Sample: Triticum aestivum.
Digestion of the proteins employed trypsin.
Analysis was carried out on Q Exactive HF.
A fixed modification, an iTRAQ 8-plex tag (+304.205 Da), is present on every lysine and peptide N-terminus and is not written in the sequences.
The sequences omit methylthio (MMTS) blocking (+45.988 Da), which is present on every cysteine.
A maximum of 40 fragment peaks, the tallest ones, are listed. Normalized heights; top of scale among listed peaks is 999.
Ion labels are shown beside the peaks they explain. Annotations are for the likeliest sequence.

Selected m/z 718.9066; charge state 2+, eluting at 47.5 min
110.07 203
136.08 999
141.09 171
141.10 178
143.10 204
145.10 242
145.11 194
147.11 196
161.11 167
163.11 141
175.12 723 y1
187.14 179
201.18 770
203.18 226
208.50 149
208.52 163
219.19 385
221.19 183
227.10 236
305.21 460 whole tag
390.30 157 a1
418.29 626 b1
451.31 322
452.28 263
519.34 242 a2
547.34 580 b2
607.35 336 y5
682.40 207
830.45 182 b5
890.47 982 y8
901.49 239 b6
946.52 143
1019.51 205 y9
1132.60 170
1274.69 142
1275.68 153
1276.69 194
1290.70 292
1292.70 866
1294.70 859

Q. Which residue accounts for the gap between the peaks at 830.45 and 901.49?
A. Gap of 71.04 observed, consistent with residue mass 71.04 for alanine (A).

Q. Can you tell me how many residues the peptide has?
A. Number of residues: 10.

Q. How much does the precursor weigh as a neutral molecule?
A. In daltons, 1435.799, from (m/z − 1.00728) × 2.

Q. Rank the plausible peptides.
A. LEPGEAFTIR
Match confidence: confident, 99%

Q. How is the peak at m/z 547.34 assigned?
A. It is b2 at m/z 547.34: the first 2 residues (LE), charge 1+.

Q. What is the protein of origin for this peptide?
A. Carbonic anhydrase (CFC21_035559, A0A9R1F6H0), residues 113 to 122; number of other genes with the same peptide: 5.

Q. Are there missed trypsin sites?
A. Missed sites: 0.